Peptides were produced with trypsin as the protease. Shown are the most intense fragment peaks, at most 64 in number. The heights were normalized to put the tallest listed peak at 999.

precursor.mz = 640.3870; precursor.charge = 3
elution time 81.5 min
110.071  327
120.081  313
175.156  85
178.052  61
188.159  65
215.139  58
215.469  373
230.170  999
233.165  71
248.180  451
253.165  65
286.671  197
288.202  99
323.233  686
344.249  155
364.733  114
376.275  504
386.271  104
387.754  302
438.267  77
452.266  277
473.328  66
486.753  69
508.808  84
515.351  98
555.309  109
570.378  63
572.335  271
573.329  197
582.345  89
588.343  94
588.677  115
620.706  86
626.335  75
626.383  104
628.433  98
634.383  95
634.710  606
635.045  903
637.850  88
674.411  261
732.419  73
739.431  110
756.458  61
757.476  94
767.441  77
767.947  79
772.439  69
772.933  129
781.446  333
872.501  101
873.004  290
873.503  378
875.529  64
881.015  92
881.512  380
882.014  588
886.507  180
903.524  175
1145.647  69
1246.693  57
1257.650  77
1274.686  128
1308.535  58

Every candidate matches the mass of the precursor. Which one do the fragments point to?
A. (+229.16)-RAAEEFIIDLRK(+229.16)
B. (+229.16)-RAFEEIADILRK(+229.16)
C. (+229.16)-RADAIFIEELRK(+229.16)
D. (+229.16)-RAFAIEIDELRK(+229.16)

Answer: C
Tally of matched b and y ions: 7 for A, 7 for B, 18 for C and 10 for D.

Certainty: 99%
Peak annotations: intact tag (230.170); p-NH3+++ isotope (635.045); y3++ (323.233); p-NH3+++ (634.710); y1 (376.275); imm(F) (120.081); y4++ (387.754); b6++ (452.266); b3 (572.335); y9++ (674.411); b3++ (286.671); b8++ (573.329); b6 (903.524); b9 (1274.686); b5-NH3 (739.431); b3-NH3 (555.309); b1 (386.271); y2-NH3 (515.351); y3-NH3 (628.433); p-H2O+++ (634.383); y4-NH3 (757.476); y7++ (582.345); b9++ (637.850); b7++ (508.808); y11++ isotope (767.947); y11++ (767.441); b11++ (772.439); b8 (1145.647); a6 (875.529); b5 (756.458); a9 (1246.693)